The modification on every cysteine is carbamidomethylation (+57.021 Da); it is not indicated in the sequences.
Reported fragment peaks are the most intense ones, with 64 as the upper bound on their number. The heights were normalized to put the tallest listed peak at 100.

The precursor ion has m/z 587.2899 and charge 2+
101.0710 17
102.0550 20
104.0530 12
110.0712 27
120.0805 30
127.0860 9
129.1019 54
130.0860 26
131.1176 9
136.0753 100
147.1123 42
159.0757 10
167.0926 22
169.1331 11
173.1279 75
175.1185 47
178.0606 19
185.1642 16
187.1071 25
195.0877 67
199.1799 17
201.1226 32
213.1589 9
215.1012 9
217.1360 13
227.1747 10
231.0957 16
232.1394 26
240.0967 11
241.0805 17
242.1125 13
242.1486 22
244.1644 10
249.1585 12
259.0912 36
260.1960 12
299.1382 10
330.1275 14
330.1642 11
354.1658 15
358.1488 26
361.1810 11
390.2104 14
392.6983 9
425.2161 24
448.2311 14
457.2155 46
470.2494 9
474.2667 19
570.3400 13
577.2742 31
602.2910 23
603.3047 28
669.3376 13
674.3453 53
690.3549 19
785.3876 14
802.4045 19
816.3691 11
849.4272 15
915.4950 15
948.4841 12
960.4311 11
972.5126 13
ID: EELQAELEGR
ID confidence: 0.99
Modified residues: none; Molecular formula: C48H80N14O20; Mass error: -1.8 ppm; Matched intensity: 25%; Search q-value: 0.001; Order taken from the database: none
Peak labels: imm Q (101.0710), a1 (102.0550), y1 (175.1185), a2 (231.0957), y2 (232.1394), b2-H2O (241.0805), b2 (259.0912), b3-H2O (354.1658), y3 (361.1810), y7-H2O(2+) (392.6983), y4 (474.2667), y5 (603.3047), y6 (674.3453), y7 (802.4045), y8 (915.4950)

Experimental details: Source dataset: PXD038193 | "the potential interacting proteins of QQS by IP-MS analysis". The material is from Arabidopsis thaliana. Anthers at flower stages 12-15 were collected; proteins were immunoprecipitated via the FLAG or GFP tag and analysed by LC-MS/MS on an LTQ instrument. Recorded for this sample: material: anthers; time: flower stage 12-15; genotype: QQS overexpression (35S:QQS-Flag); extract: anti-FLAG immunoprecipitation. Cleaved with trypsin. Recorded with HCD fragmentation (instrument: LTQ).